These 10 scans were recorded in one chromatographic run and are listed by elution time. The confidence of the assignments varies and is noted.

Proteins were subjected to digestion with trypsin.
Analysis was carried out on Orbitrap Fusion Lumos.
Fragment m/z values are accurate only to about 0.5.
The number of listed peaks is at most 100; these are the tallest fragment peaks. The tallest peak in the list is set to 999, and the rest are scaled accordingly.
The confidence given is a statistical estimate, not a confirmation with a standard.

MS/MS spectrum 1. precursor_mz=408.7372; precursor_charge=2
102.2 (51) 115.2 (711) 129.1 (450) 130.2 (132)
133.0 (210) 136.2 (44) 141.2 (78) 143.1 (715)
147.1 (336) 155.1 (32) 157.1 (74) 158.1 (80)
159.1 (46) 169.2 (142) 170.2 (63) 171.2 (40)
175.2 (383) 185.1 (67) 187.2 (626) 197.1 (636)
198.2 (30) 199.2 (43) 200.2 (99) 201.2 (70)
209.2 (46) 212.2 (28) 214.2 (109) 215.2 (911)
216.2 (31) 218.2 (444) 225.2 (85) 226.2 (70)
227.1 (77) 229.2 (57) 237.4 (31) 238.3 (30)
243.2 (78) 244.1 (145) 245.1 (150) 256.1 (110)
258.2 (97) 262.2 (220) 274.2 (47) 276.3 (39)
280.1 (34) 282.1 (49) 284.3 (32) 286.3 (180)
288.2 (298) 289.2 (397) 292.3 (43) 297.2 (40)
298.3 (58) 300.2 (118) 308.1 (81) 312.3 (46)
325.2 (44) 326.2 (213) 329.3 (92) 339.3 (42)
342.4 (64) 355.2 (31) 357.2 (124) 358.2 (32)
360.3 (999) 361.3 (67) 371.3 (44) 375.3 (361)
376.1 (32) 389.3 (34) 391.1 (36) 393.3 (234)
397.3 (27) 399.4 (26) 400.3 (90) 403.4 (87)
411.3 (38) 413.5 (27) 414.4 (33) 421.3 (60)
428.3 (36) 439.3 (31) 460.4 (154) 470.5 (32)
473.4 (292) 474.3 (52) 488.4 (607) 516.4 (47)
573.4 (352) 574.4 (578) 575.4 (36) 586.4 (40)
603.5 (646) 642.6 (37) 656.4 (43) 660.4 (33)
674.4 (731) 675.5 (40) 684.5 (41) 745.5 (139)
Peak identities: y1+ +R (175.2), y3+ +RE (460.4), y4+ +L (573.4), y5+ +T (674.4), y6+ +A (745.5), b2+ +AA (143.1), b3+ +T (244.1), b4+ +L (357.2), y1-H2O+ (157.1), y1-NH3+ (158.1), y2-H2O+ (286.3), b4-H2O+ (339.3), a2+ (115.2), b4+ isotope (358.2), y5+ isotope (675.5)
Ranking:
1. AATLRER: 0.70
Neutral mass: 815.460 Da

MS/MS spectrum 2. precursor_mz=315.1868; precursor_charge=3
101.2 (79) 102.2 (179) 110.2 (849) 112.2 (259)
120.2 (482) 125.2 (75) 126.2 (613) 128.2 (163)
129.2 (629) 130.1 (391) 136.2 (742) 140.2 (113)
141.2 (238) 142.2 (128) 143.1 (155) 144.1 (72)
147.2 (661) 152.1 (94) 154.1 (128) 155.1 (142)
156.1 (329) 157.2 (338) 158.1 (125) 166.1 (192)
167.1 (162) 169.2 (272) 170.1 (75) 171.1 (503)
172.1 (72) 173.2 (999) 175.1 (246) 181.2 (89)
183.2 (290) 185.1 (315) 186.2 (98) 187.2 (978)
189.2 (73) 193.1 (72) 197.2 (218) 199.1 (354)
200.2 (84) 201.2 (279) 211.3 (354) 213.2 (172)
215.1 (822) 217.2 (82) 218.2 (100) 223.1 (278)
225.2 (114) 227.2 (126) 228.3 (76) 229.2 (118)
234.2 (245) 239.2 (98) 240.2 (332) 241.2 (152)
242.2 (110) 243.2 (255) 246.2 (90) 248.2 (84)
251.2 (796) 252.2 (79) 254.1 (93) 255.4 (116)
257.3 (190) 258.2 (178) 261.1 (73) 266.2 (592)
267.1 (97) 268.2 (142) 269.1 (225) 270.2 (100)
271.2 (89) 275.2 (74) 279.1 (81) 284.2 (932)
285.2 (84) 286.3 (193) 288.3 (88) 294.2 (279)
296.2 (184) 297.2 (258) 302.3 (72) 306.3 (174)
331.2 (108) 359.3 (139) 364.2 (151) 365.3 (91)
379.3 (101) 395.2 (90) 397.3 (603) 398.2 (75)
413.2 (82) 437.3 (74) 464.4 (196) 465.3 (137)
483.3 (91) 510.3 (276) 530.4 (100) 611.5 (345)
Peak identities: y1+ +K (147.2), y2+ +A (218.2), y3+ +L (331.2), b4++ (215.1), y1-H2O+ (129.2), a2+ (173.2)
Ranking:
1. EAVEALLAK: 0.40
Neutral mass: 942.539 Da

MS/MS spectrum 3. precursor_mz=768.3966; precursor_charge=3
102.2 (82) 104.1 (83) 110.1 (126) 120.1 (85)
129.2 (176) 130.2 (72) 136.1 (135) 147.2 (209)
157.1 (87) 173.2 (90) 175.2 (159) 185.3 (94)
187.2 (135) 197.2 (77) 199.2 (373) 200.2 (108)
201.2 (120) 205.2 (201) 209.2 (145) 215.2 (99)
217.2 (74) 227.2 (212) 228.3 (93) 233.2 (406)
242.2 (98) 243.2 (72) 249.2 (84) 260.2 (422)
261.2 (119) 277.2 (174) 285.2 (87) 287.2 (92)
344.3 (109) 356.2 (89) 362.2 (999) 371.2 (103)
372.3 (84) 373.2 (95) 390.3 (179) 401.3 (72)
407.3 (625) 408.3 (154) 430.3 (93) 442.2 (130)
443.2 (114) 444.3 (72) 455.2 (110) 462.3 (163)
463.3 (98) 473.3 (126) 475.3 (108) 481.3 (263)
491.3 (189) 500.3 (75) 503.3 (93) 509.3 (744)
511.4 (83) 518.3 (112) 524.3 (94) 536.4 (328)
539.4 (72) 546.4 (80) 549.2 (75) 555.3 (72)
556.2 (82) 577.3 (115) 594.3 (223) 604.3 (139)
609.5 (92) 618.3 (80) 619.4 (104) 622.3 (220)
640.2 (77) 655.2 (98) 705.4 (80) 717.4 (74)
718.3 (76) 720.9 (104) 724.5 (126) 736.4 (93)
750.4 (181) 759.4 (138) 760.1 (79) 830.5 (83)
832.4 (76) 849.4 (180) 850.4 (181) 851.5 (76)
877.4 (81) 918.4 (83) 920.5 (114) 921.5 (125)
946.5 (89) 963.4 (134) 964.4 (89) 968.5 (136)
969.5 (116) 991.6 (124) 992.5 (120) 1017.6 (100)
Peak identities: y1+ +K (147.2), y4+ +TIN (475.3), b2+ +LL (227.2), b2-H2O+ (209.2), b9-H2O+ (921.5), a2+ (199.2), imm(Y) (136.1)
Ranking:
1. LLSPEVANDKSLYPDADTINK: 0.55
Neutral mass: 2302.168 Da

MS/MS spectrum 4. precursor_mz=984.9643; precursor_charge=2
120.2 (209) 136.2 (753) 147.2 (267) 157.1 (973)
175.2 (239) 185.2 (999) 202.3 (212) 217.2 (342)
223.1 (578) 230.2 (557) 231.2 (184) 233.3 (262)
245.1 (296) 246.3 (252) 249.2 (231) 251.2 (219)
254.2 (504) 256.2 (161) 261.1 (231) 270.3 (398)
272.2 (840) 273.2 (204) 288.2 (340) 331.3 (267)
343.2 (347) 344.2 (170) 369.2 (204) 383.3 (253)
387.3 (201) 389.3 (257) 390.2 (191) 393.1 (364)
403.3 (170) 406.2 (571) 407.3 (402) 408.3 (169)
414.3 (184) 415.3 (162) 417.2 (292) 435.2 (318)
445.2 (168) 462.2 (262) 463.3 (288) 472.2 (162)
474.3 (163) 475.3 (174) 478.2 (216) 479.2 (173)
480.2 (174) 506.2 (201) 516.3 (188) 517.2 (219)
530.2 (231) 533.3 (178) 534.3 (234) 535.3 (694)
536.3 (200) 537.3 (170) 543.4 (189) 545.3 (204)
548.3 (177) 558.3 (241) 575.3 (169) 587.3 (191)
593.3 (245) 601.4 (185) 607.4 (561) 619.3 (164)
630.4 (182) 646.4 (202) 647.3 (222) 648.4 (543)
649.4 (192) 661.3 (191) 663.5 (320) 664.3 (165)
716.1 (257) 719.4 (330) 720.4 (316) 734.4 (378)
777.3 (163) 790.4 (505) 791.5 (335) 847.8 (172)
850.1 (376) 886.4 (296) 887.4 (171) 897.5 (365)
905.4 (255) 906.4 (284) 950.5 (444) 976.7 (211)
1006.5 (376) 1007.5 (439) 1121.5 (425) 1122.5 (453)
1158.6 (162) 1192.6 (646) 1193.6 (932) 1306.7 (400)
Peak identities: y1+ +K (147.2), y3+ +C(cam)V (406.2), y4+ +E (535.3), y5+ +L (648.4), y6+ +A (719.4), y7+ +A (790.4), y8+ +D (905.4), y9+ +T (1006.5), y10+ +D (1121.5), y11+ +A (1192.6), b2+ +AL (185.2), b3+ +S (272.2), b4+ +Y (435.2), y4-H2O+ (517.2), b3-H2O+ (254.2), b4-H2O+ (417.2), b6-NH3+ (646.4), a2+ (157.1), imm(Y) (136.2), y4+ isotope (536.3), y5+ isotope (649.4), y7+ isotope (791.5)
Ranking:
1. ALSYNNIADTDAALEC(cam)VK at M+1: 0.90
2. MTGRM(ox)ALVMGAEGEGMRR: 0.05
Monoisotopic mass: 1966.9306 Da
Neutral mass: 1967.914 Da (M+1 peak)

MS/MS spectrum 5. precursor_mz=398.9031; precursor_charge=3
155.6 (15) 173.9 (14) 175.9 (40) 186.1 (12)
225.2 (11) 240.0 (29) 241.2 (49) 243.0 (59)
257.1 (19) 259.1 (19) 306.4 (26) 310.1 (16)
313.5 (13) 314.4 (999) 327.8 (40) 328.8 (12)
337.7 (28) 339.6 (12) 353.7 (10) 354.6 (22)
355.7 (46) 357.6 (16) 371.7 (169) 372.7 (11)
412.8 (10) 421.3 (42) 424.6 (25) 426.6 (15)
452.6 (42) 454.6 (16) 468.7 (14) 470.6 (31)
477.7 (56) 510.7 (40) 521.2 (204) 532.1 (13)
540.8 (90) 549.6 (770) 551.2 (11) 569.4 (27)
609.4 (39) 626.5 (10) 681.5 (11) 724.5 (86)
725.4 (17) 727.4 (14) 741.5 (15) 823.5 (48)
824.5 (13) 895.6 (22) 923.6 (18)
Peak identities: y9++ (540.8), b6++ (314.4)
Ranking:
1. LSGIRTTRYK: 0.55
Neutral mass: 1193.687 Da

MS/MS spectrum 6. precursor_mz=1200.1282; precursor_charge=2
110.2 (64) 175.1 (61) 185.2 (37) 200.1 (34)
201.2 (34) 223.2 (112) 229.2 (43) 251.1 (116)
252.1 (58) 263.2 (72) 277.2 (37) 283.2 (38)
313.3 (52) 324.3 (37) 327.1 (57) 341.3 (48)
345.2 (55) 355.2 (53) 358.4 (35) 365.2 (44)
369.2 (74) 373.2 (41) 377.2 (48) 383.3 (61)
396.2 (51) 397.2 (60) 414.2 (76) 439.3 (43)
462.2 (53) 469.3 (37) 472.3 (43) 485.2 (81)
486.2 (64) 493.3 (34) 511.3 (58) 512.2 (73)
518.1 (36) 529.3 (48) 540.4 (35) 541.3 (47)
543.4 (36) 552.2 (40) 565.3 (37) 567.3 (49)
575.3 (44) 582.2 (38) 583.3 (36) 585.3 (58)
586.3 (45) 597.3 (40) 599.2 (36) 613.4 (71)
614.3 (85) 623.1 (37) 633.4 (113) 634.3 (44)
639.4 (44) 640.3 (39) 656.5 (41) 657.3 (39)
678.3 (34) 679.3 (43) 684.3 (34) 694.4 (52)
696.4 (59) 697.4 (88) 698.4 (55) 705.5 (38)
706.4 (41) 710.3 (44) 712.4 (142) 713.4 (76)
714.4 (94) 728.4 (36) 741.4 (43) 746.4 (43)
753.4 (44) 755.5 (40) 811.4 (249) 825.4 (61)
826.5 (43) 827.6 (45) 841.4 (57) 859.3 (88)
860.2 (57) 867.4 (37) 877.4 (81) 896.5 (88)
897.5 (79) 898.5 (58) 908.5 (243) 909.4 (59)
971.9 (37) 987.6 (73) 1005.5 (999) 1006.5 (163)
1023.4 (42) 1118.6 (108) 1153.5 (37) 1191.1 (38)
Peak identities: y3+ +LLK (373.2), y7+ (811.4), y8+ +P (908.5), y9+ +P (1005.5), y10+ +L (1118.6), b2+ +QA (200.1), b3+ +L (313.3), b4+ +T (414.2), b5+ +D (529.3), b8+ +QGY (877.4), b10+ +YL (1153.5), y3-H2O+ (355.2), b4-H2O+ (396.2), b4-NH3+ (397.2), b5-H2O+ (511.3), b5-NH3+ (512.2), b6-H2O+ (639.4), b8-H2O+ (859.3), b9-NH3+ (1023.4), y6-NH3+ or b7-NH3+ (697.4), y6+ or b7+ (714.4), b8-H2O+ isotope (860.2), y8+ isotope (909.4), y9+ isotope (1006.5)
Ranking:
1. QALTDQGYYLQLPPPPEDLLK: 0.90
2. QALSEQGYYLQLPPPPEDLLK: 0.10
Monoisotopic mass: 2398.2420 Da
Error: -0.1 ppm
Neutral mass: 2398.242 Da

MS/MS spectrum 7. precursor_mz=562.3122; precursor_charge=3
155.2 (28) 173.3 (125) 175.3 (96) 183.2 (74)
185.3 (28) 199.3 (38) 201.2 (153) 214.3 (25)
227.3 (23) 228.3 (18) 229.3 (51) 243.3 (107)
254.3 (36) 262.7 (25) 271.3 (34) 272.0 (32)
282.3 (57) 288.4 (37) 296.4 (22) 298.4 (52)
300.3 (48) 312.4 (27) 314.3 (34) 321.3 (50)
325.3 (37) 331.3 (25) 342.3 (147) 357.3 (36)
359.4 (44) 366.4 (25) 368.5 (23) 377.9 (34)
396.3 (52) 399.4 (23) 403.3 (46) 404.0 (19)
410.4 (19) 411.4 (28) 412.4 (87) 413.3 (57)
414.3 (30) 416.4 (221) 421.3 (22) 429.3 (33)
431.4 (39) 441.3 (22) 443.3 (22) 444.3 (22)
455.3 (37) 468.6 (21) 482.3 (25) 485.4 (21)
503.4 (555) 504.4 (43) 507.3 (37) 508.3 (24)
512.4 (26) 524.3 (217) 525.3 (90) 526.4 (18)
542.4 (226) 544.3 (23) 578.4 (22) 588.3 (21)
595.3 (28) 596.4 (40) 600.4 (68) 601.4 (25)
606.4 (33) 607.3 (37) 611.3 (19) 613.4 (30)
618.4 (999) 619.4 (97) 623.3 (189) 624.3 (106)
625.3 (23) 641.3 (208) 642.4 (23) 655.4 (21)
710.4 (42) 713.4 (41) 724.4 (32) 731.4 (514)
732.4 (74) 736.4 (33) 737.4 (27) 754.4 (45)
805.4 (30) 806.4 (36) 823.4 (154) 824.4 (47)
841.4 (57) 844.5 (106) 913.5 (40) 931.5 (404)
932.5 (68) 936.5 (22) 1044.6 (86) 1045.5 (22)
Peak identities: y1+ +R (175.3), y3+ +AL (359.4), y4+ +G (416.4), y5+ +S (503.4), y6+ +D (618.4), y7+ +L (731.4), y8+ +L (844.5), y9+ +S (931.5), y10+ +I (1044.6), b2+ +EA (201.2), b5+ +VNQ (542.4), b6+ +V (641.3), b7+ +I (754.4), b8+ +S (841.4), y3-NH3+ (342.3), y6-H2O+ (600.4), y7-H2O+ (713.4), b5-H2O+ (524.3), b6-H2O+ (623.3), b8-H2O+ (823.4), b8-H2O++ (412.4), y5+ isotope (504.4), y6+ isotope (619.4), b6+ isotope (642.4), y7+ isotope (732.4), y9+ isotope (932.5), y10+ isotope (1045.5)
Ranking:
1. EAVNQVISLLDSGALR: 0.99
Monoisotopic mass: 1683.9155 Da
Error: -0.5 ppm
Neutral mass: 1683.915 Da

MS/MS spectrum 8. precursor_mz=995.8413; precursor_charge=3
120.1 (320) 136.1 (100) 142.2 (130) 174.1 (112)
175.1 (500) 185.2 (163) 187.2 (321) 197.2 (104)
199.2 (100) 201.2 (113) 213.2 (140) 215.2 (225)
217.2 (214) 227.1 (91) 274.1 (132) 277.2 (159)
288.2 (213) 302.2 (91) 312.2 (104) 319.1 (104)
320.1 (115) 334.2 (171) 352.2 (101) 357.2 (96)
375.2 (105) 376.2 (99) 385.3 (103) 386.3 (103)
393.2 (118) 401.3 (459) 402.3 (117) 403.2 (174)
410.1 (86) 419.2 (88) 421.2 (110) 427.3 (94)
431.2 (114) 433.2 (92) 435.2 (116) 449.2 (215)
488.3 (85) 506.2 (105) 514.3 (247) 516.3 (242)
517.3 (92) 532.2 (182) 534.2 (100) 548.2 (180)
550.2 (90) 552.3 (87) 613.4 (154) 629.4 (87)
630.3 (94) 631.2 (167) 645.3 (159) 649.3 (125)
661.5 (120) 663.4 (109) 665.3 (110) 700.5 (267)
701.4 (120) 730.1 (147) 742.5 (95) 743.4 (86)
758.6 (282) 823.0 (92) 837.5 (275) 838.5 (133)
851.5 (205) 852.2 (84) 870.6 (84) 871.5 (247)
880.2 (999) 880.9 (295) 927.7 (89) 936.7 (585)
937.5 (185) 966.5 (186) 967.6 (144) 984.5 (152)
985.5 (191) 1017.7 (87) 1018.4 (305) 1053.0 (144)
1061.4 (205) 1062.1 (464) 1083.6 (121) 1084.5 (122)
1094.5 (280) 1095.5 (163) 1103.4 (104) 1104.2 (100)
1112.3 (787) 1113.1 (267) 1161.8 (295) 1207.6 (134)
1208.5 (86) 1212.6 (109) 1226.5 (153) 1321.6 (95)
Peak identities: y1+ +R (175.1), y19++ (1112.3), b2+ +SV (187.2), b3+ +F (334.2), b4+ +D (449.2), b5+ +V (548.2), b6+ +D (663.4), b11+ (1207.6), b12+ +N (1321.6), y3-NH3+ (385.3), y5-NH3+ (629.4), b4-H2O+ (431.2), b6-H2O+ (645.3), imm(F) (120.1), b11+ isotope (1208.5)
Ranking:
1. SVFDVDVQMSVNPLTGKPFFMPFRAR: 0.90
Monoisotopic mass: 2984.5041 Da
Error: -0.7 ppm
Neutral mass: 2984.502 Da

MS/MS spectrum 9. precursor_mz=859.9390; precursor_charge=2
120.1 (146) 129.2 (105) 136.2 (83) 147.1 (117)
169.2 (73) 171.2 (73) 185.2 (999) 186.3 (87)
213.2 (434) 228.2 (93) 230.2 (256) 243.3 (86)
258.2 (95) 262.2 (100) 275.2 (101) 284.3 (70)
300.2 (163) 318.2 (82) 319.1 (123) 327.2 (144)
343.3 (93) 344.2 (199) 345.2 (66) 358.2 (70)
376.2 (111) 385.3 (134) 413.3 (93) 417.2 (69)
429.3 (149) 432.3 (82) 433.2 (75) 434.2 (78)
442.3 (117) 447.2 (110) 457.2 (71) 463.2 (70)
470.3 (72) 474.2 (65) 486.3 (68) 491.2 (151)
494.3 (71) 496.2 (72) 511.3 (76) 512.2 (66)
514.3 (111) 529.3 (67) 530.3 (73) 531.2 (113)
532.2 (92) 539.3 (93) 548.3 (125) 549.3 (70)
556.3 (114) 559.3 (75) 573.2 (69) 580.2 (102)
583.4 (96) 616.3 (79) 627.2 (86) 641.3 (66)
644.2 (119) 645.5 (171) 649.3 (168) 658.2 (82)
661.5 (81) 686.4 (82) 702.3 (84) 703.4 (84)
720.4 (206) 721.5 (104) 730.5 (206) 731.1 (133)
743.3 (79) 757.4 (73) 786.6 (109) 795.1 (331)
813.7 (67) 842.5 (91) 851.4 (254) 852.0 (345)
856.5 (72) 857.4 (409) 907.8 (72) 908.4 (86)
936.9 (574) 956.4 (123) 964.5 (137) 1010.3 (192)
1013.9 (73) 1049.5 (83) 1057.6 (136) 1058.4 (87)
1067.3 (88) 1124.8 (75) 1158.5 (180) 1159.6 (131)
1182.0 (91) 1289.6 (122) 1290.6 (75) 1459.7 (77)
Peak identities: y1+ +K (147.1), y10++ (531.2), b4+ (429.3), b6+ +DN (658.2), b7+ +K (786.6), b11+ (1124.8), y1-H2O+ (129.2), y3-H2O+ (327.2), y4-NH3+ (491.2), y11-NH3+ (1158.5), b6-NH3+ (641.3), a3+ (344.2), imm(Y) (136.2), y11-NH3+ isotope (1159.6)
Ranking:
1. QKDGDNKGAPLSYTPK: 0.40
Neutral mass: 1717.863 Da

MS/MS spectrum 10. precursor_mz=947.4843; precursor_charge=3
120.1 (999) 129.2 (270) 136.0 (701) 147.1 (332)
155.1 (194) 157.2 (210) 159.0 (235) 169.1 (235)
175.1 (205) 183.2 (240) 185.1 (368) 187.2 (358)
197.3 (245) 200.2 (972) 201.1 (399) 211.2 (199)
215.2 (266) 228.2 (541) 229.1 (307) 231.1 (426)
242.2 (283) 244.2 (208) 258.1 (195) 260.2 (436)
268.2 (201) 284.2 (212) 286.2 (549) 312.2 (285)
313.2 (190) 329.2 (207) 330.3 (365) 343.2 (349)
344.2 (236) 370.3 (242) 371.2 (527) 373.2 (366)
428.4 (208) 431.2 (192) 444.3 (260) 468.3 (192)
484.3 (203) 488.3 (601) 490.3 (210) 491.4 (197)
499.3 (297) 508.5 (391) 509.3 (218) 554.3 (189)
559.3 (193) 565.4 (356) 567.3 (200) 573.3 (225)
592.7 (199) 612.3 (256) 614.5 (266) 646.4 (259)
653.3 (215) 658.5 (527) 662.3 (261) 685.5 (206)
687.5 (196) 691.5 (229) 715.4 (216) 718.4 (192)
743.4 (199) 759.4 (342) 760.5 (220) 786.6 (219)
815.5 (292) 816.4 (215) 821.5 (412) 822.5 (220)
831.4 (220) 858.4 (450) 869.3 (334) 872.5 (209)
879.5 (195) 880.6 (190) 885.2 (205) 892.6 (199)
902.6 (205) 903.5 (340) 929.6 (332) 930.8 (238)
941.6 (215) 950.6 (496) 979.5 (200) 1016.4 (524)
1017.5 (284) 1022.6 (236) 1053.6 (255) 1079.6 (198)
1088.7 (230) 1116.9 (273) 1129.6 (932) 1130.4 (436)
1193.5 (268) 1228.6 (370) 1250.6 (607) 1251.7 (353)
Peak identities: y1+ +K (147.1), y2+ +L (260.2), y3+ +I (373.2), y3++ (187.2), y4+ +D (488.3), y6+ +GI (658.5), y7+ +Y (821.5), y8+ +E (950.6), y9+ +E (1079.6), y10+ +N (1193.5), y11+ +G (1250.6), b2+ +LA (185.1), b4+ +GE (371.2), b5+ +P (468.3), b7+ +SG (612.3), b9+ +QE (869.3), b10+ +F (1016.4), b11+ +L (1129.6), b12+ +V (1228.6), a2+ (157.2), b3+ or y2-H2O+ (242.2), imm(F) (120.1), imm(Y) (136.0), y7+ isotope (822.5), b10+ isotope (1017.5), b11+ isotope (1130.4), y11+ isotope (1251.7)
Ranking:
1. LAGEPSGQEFLVFTLGNEEYGIDILK at M+1: 0.85
2. LAGEPSGQEFLVFTLGDEEYGIDILK: 0.05
Monoisotopic mass: 2838.4327 Da
Neutral mass: 2839.431 Da (M+1 peak)